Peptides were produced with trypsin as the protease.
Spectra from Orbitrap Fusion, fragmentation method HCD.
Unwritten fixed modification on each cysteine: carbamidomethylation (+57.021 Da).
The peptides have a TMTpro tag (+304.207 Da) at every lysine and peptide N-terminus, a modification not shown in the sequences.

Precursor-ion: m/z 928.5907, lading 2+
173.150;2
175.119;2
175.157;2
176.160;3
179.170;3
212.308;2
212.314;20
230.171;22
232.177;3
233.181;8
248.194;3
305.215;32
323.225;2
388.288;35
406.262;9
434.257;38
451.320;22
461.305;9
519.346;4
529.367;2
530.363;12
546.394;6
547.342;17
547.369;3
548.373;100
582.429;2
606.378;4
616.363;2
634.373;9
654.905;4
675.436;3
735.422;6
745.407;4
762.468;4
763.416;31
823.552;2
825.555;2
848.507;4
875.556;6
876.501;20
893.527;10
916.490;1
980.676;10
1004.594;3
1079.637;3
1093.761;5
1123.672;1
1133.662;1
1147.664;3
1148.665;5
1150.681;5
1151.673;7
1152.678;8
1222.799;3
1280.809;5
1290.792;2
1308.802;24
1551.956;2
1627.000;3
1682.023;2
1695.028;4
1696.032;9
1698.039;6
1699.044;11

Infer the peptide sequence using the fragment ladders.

The neutral mass is 1855.167 Da for the 2+ precursor at m/z 928.5907.

In the y series, reading runs from the C-terminus and begins at water plus a proton (19.018):
y1 451.320: +432.302 = K(+304.21)
y2 548.373: +97.053 = P
y3 980.676: +432.303 = K(+304.21)
y4 1093.761: +113.085 = L/I
y5 1222.799: +129.038 = E
What remains between the final y ion and the whole peptide (MH+)? 633.38 = residues left unassigned

b ladder from the N-terminus, baseline proton = 1.007:
b1 434.257: +433.250 = E with the terminal +304.21
b2 547.342: +113.085 = L/I
b3 634.373: +87.031 = S
b4 763.416: +129.043 = E
b5 876.501: +113.085 = L/I
b6 1308.802: +432.301 = K(+304.21)
Remaining mass between the last b ion and MH+ - H2O: 529.36 = tentatively K(+304.21) + P, order unknown

ELSELKPK is the matched peptide, and its calculated mass is 1855.160 Da. The mass differences alone cannot distinguish L from I.

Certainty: confident, 99%
Assignments: 305.215 [intact tag], 406.262 [a1], 434.257 [b1], 451.320 [y1], 519.346 [a2], 530.363 [y2-18], 546.394 [int. LK], 547.342 [b2], 548.373 [y2], 606.378 [a3], 616.363 [b3-18], 634.373 [b3], 654.905 [b6(2+)], 675.436 [int. ELK], 735.422 [a4], 745.407 [b4-18], 762.468 [int. SELK], 763.416 [b4], 848.507 [a5], 876.501 [b5], 980.676 [y3], 1093.761 [y4], 1222.799 [y5], 1280.809 [a6], 1290.792 [b6-18], 1308.802 [b6]